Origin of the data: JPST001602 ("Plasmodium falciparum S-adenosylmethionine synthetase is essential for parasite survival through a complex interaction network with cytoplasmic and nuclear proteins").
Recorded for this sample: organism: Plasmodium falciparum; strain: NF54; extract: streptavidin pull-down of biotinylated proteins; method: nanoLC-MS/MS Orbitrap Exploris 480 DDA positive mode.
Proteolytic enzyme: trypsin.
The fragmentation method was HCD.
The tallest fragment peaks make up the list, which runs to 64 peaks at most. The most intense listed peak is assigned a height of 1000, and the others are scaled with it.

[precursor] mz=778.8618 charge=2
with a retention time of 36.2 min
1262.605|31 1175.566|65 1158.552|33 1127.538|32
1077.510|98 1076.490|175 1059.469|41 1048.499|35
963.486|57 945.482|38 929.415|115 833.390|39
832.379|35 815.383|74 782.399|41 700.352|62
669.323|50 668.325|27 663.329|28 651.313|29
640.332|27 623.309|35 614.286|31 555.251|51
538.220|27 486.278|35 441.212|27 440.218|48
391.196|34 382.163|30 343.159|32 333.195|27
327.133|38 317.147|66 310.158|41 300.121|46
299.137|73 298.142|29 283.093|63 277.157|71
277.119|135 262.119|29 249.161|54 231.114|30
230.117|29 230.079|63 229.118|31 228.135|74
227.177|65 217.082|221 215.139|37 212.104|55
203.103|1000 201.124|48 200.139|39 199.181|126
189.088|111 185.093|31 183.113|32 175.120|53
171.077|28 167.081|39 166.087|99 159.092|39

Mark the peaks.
[(166.09, "y1"), (382.16, "y3"), (700.35, "b6"), (815.38, "b7"), (929.42, "b8"), (1076.49, "b9"), (1175.57, "b10"), (1262.61, "b11"), (277.12, "y2-H2O"), (1059.47, "b9-NH3"), (1158.55, "b10-NH3"), (1048.50, "a9")]

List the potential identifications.
KIDDEVDNFVSEF
How sure: 0.99
Competing matches: none